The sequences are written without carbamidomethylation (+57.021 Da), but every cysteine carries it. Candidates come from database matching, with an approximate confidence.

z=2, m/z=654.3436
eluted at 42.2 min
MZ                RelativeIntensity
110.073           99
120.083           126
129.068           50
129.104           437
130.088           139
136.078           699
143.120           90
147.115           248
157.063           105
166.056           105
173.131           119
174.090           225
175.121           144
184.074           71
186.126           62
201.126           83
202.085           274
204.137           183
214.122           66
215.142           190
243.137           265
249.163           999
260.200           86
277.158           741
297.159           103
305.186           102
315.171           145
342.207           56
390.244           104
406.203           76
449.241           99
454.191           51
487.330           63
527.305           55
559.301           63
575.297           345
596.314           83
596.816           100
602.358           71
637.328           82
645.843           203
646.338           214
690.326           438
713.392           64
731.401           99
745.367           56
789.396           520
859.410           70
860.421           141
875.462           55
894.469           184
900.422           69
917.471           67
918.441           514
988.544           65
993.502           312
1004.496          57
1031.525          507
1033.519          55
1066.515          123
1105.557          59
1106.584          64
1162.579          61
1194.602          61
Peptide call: LYLEVDSQNAR
Certainty: near certain
Mods: none
Elemental formula: C56H90N16O20
Theoretical neutral mass: 1306.6517 Da
Intensity explained: 51%
Bonds covered: 7 of 10
Neutral mass: 1306.673 Da
Peak identities: [(136.08, "immonium Y"), (175.12, "y1"), (215.14, "int(LE-CO)"), (243.14, "int(LE)"), (249.16, "a2"), (277.16, "b2"), (342.21, "int(LEV)"), (390.24, "b3"), (406.20, "int(YLE)"), (575.30, "y5"), (690.33, "y6"), (789.40, "y7"), (900.42, "y8-H2O"), (918.44, "y8"), (1031.53, "y9"), (1194.60, "y10")]

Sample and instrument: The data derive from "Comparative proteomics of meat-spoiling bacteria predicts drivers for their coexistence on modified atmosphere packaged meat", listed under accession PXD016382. Recorded for this sample: material: bacterial cells; medium: meat simulation medium; time: exponential growth phase. Protein cleavage by trypsin. Fragmentation by HCD; spectra measured on Q Exactive HF-X.